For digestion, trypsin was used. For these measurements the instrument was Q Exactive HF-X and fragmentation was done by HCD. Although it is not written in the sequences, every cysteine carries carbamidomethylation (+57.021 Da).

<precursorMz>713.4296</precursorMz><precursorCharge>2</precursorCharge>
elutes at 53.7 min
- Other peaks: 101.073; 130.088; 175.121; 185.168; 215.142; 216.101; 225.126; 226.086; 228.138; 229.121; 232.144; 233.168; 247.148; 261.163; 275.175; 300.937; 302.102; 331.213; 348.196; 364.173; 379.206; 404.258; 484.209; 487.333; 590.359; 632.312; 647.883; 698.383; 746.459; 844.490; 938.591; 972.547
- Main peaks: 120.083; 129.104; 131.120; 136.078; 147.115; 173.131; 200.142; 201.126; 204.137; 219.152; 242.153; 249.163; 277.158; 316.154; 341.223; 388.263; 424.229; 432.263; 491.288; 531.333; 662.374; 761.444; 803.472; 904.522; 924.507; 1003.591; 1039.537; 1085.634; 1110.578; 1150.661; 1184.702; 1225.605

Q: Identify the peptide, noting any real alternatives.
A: IQVLQDELVLAGK
Match probability: 0.99

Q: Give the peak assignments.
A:
101.073: immonium Q
129.104: y1-H2O+
130.088: y1-NH3+
147.115: y1+
204.137: y2+
225.126: b2-NH3+
242.153: b2+
275.175: y3+
341.223: b3+
388.263: y4+
487.333: y5+
647.883: y12-H2O++
844.490: y8+
972.547: y9+
1085.634: y10+
1184.702: y11+
Looks chimeric with: SIDADYVMVTVGR, charge 2, m/z 713.37; its peaks: y1+ 175.121, b2+ 201.126, y2+ 232.144, b3+ 316.154, y3+ 331.213, y4+ 432.263, y5+ 531.333, y6+ 662.374, y7+ 761.444, y8+ 924.507, y9+ 1039.537, y10+ 1110.578, y11+ 1225.605